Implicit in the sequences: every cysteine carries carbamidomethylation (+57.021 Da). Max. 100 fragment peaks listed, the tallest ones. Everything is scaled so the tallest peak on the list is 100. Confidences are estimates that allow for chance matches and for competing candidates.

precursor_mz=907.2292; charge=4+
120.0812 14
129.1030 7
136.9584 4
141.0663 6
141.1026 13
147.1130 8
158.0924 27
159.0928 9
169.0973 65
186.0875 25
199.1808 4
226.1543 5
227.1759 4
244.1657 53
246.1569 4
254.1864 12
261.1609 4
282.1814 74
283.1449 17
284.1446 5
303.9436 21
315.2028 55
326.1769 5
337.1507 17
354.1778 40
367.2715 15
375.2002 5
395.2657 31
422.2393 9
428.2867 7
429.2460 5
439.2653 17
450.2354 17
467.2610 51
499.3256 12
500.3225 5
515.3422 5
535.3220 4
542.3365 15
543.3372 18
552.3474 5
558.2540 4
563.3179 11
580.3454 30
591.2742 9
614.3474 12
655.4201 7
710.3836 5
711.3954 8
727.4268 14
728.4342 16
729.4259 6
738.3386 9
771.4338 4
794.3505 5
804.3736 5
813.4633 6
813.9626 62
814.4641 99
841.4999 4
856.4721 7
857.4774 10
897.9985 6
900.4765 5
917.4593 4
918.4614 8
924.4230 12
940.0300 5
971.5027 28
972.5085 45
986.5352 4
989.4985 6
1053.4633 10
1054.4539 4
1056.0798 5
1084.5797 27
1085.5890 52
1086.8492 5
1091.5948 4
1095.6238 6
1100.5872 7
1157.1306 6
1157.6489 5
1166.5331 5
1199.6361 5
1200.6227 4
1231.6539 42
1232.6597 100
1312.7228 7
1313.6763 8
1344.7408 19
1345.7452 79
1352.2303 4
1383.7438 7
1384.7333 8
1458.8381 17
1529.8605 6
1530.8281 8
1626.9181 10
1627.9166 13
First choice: IITAESGKPLKEAQGEILYSALFLEWFSEEAR - 0.90
Calculated monoisotopic mass: 3624.8716 Da
Share of listed intensity explained: 10%
Backbone bonds with an ion: 12 of 31
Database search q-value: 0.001
Observed mass: 3624.888 Da
Order not fixed by the main ion series: T3-L18, Y19-S20, S28-E29, A31-R32
Peaks accounted for:
| m/z | ion |
|---|---|
| 1084.5797 | b29+++ |
| 158.0924 | y1-NH3+ |
| 120.0812 | imm. F |
| 924.4230 | y7+ |
| 1053.4633 | y8+ |
| 159.0928 | imm. W |
| 738.3386 | y6+ |
| 591.2742 | y5+ |
| 1100.5872 | b21++ |
| 1157.1306 | b22++ |
| 710.3836 | b20+++ |
| 1166.5331 | y9+ |
| 1056.0798 | b20-H2O++ |
| 375.2002 | y3+ |
| 940.0300 | b18++ |
| 1091.5948 | b21-H2O++ |
| 246.1569 | y2+ |
| 227.1759 | b2+ |
| 199.1808 | a2+ |
Probably co-isolated: NAPAIIFIDELDAIAPK, 2+, precursor 906.00. Ions: y1+ 147.1130, b2+ 186.0875, y2+ 244.1657, y3+ 315.2028, b4+ 354.1778, y4+ 428.2867, b5+ 467.2610, y5+ 499.3256, b6+ 580.3454, y6+ 614.3474, y8+ 856.4721, y9+ 971.5027, y11+ 1231.6539, y12+ 1344.7408

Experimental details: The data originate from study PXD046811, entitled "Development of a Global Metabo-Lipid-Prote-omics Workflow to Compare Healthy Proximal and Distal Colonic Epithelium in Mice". The sample was sourced from Mus musculus. Conditions of this sample: genotype: wild type; health: healthy. Digestion: trypsin. Spectra were acquired by HCD fragmentation; the instrument was Q Exactive HF-X.